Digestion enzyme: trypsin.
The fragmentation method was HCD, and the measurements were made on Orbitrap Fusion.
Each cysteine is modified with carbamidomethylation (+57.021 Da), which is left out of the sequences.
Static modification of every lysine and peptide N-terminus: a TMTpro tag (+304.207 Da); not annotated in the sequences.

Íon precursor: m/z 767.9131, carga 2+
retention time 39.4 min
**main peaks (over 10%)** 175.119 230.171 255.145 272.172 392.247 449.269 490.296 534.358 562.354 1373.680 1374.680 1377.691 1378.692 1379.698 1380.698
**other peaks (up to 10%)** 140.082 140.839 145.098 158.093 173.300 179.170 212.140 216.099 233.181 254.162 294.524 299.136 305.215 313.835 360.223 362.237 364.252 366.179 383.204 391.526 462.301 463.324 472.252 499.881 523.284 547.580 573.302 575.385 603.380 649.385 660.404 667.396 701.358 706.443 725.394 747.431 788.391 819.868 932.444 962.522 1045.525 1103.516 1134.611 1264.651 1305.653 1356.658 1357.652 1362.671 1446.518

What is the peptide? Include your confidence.
GQLGSSQTAEPR - almost certain, 99%

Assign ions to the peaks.
175.119 y1 | 272.172 y2 | 472.252 y4 | 573.302 y5 | 701.358 y6 | 788.391 y7 | 932.444 y9 | 1045.525 y10 | 362.237 b1 | 490.296 b2 | 603.380 b3 | 660.404 b4 | 747.431 b5 | 962.522 b7 | 1134.611 b9 | 158.093 y1-NH3 | 254.162 y2-H2O | 255.145 y2-NH3 | 383.204 y3-H2O | 462.301 a2 | 575.385 a3 | 216.099 internal-SQ | 305.215 whole tag

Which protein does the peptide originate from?
Junction mediating and regulatory protein, p53 cofactor (Jmy, M0R8J3), residues 728 to 739.

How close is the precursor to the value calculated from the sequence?
That is an error of +2.9 ppm, since the calculated m/z is 767.9109.

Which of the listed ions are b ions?
b1, b2, b3, b4, b5, b7 and b9.

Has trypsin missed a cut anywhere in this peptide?
The peptide contains none.